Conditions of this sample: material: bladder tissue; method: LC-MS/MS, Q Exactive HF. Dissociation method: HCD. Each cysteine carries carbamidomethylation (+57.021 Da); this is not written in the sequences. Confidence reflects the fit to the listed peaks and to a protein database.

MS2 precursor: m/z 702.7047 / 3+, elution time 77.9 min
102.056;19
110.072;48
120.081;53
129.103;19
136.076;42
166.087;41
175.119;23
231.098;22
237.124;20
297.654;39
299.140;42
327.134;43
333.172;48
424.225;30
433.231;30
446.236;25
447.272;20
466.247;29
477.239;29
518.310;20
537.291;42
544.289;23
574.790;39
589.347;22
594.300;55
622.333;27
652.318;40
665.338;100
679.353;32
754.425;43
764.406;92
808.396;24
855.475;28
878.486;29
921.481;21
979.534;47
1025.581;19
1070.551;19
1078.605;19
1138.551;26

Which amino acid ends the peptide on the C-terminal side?
Phenylalanine [F].

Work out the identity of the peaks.
102.06 (imm. E), 110.07 (imm. H), 120.08 (imm. F), 166.09 (y1), 231.10 (int. TE), 237.12 (y2), 297.65 (b6++), 333.17 (b7++), 424.23 (b9-H2O++), 433.23 (b9++), 447.27 (int. PIHV), 518.31 (int. PIHVA), 544.29 (y5), 589.35 (int. PIHVAA), 594.30 (b6), 665.34 (b7), 754.43 (y7), 764.41 (b8), 855.48 (y8), 1025.58 (y10), 1138.55 (b12)

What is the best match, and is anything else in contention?
  HGASIQAVTESGLTPIHVAAF: 0.99

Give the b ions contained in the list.
b6, b7, b8, b9 and b12.

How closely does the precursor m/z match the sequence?
m/z (calc) = 702.7041; error = +0.8 ppm.